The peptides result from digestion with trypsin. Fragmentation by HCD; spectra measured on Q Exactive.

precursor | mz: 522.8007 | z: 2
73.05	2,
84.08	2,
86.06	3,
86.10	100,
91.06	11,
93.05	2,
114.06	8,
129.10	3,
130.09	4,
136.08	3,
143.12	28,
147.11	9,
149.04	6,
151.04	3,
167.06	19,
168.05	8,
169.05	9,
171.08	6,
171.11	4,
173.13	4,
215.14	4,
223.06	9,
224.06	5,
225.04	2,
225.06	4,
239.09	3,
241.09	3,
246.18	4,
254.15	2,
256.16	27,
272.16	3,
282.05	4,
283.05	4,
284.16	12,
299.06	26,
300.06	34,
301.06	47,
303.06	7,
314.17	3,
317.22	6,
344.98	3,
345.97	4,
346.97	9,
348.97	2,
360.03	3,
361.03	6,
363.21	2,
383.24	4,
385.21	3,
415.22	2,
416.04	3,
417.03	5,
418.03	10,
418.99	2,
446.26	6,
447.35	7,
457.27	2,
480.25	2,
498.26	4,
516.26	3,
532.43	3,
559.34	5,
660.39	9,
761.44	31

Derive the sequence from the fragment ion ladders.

The precursor is at m/z 522.8007, its charge is 2+, and its neutral mass is 1043.587 Da.

With water plus a proton (19.018) as the starting point, the y ladder from the C-terminus reads:
y1 147.11: +128.09 = K
y2 246.18: +99.07 = V
y3 317.22: +71.04 = A
y4 446.26: +129.04 = E
y5 559.34: +113.08 = L/I
y6 660.39: +101.05 = T
y7 761.44: +101.05 = T
From the last y ion to the intact peptide (MH+): 283.15 = a stretch of undetermined residues

In the b series, reading runs from the N-terminus and begins at a proton (1.007):
b1 114.06: +113.05 = A with the terminal +42.01
b2 171.08: +57.02 = G
b3 284.16: +113.08 = L/I
b4 385.21: +101.05 = T

This spectrum was matched to [Acetyl]-AGITTIEAVK, which has a computed mass of 1043.586 Da. Telling L from I takes more than these masses.

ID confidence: 99%
Peak identities:
mz,ion
147.11,y1
246.18,y2
317.22,y3
446.26,y4
559.34,y5
660.39,y6
761.44,y7
114.06,b1
171.08,b2
284.16,b3
385.21,b4
129.10,y1-18
130.09,y1-17
457.27,y9-18(2+)
86.06,a1
256.16,a3
143.12,int. GI-28
171.11,int. GI
215.14,int. IT
254.15,int. GIT-18
272.16,int. GIT
314.17,int. IEA
415.22,int. TIEA
84.08,imm(K-17)
86.10,imm(L/I)